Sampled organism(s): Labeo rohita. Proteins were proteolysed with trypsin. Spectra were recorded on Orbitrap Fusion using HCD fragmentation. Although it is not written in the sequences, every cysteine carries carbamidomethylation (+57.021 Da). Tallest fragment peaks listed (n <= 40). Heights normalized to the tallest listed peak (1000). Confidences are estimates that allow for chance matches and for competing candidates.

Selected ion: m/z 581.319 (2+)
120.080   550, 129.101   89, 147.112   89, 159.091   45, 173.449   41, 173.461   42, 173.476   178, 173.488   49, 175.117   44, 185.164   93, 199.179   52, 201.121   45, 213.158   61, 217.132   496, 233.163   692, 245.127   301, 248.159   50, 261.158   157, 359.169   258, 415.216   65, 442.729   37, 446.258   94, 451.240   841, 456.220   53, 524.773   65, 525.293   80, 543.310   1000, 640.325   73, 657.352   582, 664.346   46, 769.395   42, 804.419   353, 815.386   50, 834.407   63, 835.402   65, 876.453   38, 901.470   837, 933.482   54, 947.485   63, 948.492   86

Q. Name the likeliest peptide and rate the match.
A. LFPFNPPTTK
Match confidence: 99%

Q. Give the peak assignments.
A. 147.112 [y1 +K] | 248.159 [y2 +T] | 446.258 [y4 +PT] | 543.310 [y5 +P] | 657.352 [y6 +N] | 804.419 [y7 +F] | 901.470 [y8 +P] | 451.240 [y8 2+] | 524.773 [y9 2+ +F] | 261.158 [b2 +LF] | 129.101 [y1-H2O] | 640.325 [y6-NH3] | 442.729 [y8-NH3 2+] | 233.163 [a2] | 217.132 [internal-FP-CO] | 245.127 [internal-FP] | 359.169 [internal-PFN] | 456.220 [internal-PFNP] | 120.080 [imm. F]

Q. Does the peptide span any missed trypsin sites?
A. No site was missed.

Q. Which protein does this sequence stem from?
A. Asparagine synthetase [glutamine-hydrolyzing] (ROHU_030031, A0A498M0X4), residues 771 to 780 (other genes whose proteins hold it: 4).